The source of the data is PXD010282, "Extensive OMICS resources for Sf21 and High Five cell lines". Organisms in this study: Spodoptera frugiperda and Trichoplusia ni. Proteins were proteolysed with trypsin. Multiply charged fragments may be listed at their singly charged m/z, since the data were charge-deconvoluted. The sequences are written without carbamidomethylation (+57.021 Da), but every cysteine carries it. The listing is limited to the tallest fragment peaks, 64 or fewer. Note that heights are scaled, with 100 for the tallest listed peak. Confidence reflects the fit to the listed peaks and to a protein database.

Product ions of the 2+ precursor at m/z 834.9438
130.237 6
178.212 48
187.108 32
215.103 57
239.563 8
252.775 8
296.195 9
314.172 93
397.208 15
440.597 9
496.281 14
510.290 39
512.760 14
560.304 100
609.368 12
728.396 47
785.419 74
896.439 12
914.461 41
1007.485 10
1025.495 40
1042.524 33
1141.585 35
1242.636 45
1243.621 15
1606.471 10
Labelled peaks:
m/z 560.304: y6
m/z 728.396: y8 +PA
m/z 785.419: y9 +G
m/z 914.461: y10 +E
m/z 1042.524: y11 +Q
m/z 1141.585: y12 +V
m/z 1242.636: y13 +T
m/z 215.103: b2 +DV
m/z 314.172: b3 +V
m/z 1025.495: y11-NH3
m/z 512.760: y11-H2O²⁺
m/z 510.290: b5-H2O
m/z 609.368: b6-H2O
m/z 187.108: a2
Proposed peptide: DVVLTVQEGPAPAGSTK
Probability: 0.99
Next best: none close
Modified residues: none | Calculated mass: 1667.8730 Da | Precursor error: +0.0 ppm | Explained intensity: 80% | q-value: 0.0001 | Taxon: Trichoplusia ni | Order taken from the database: D1-V2, P10-A11, P12-K17